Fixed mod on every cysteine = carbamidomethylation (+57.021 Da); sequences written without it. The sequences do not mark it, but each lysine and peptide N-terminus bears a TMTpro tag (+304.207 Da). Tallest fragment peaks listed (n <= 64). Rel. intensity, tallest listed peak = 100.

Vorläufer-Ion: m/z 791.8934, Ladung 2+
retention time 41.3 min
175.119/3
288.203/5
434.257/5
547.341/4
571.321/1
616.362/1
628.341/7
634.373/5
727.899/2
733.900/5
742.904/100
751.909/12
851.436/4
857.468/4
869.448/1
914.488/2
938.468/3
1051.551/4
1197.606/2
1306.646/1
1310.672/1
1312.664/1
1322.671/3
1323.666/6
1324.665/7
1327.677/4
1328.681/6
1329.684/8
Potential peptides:
#1 EISPGS(ph)GPGEIR - low, 50%
#2 EIS(ph)PGSGPGEIR - low, 45%
Localization is not certain.
Measured neutral mass: 1581.772 Da
Ion assignments for the leading candidate:
175.119: y(1)
288.203: y(2)
571.321: y(5)
628.341: y(6)
434.257: b(1)
547.341: b(2)
634.373: b(3)
851.436: y(9)-H3PO4
938.468: y(10)-H3PO4
1051.551: y(11)-H3PO4
616.362: b(3)-H2O
857.468: b(6)-H3PO4
914.488: b(7)-H3PO4
1197.606: b(10)-H3PO4
742.904: prec-H3PO4++

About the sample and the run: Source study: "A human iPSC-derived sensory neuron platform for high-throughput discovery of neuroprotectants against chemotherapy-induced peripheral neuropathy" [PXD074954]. Derived from Homo sapiens. Sample details: run type: fraction series; extract: Fe-NTA phosphopeptide enrichment; fraction: 9. Proteins were proteolysed with trypsin. The measurements used Orbitrap Ascend as the mass spectrometer and HCD for fragmentation.